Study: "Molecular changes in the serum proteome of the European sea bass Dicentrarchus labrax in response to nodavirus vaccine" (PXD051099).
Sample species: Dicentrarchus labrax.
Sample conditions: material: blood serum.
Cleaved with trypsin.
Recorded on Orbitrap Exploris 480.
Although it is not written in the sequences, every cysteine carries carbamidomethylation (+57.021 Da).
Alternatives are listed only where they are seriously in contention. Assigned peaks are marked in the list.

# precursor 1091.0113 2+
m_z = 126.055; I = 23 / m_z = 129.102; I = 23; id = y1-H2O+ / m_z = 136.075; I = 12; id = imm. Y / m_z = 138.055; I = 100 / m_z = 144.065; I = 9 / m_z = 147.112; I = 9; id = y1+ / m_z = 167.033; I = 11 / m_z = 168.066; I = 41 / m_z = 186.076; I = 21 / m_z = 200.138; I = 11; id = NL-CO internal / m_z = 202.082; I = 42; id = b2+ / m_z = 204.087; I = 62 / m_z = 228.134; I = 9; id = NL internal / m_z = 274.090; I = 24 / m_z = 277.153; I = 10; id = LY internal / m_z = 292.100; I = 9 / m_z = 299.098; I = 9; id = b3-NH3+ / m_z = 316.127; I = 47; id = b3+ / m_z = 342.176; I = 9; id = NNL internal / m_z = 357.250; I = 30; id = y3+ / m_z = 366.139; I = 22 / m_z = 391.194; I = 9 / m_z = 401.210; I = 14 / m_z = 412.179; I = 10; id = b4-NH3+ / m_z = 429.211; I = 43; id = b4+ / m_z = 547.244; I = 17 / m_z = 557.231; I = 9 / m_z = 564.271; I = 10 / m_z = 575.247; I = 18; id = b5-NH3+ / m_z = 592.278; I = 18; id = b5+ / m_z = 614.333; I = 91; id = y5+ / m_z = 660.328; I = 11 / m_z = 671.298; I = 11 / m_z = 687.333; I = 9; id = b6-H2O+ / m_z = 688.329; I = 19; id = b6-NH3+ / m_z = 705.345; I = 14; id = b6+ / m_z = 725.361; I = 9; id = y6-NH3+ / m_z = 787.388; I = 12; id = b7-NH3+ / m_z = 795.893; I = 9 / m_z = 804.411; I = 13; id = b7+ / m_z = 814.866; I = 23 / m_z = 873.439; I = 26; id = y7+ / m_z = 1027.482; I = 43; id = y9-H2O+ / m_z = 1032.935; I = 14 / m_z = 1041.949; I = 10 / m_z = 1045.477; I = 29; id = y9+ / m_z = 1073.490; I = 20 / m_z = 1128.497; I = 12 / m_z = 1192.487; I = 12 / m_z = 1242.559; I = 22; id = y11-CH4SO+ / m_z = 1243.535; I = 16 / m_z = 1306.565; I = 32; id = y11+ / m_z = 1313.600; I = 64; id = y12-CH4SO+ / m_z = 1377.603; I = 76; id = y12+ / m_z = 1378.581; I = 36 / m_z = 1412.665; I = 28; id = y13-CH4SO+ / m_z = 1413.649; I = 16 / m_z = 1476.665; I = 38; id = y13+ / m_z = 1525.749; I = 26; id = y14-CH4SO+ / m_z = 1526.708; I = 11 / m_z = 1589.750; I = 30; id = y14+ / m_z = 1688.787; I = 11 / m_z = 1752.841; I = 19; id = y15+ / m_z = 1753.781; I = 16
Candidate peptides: {"SNNLYLVANM[Oxidation]GDMQPCPLK": 0.99}
Elemental formula: C92H149N25O30S3
Intensity explained: 60%
Bond coverage: 12 of 18
Organism: Dicentrarchus labrax
Measured neutral mass: 2180.008 Da